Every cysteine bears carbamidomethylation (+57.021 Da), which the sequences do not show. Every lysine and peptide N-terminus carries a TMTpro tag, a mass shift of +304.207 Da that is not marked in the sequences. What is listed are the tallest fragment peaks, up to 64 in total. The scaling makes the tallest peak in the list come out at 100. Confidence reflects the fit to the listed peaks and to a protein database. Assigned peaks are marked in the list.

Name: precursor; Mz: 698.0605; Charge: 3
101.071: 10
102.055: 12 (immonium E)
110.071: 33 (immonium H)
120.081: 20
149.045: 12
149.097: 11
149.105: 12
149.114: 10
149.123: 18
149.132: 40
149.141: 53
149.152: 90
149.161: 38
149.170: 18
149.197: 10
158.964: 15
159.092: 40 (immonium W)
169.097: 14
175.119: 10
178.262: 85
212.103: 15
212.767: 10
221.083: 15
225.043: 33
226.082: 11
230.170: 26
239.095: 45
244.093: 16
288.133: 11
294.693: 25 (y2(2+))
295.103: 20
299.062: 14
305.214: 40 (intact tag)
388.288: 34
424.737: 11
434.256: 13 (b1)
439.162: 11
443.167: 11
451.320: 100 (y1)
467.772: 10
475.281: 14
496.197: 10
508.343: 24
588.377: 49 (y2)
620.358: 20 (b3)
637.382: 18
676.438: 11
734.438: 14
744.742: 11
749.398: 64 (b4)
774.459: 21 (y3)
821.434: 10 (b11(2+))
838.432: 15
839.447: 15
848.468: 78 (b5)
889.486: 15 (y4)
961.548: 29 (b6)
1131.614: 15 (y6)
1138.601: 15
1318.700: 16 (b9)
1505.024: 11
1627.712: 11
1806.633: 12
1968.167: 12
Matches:
#1 ESVEVLLEDWHK	0.99
PTMs: only the fixed ones
Calculated monoisotopic mass: 2091.1498 Da
Error: +4.7 ppm
Matched intensity: 38%
Bond coverage: 9 of 11
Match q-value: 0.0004
Organism: Mus musculus
Neutral mass: 2091.160 Da

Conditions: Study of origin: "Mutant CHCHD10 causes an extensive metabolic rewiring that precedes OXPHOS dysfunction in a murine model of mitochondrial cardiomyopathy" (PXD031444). The origin of the sample is Mus musculus. Experimental condition: material: heart. The protease used was trypsin. Fragment spectra were generated by HCD and measured on Orbitrap Fusion Lumos.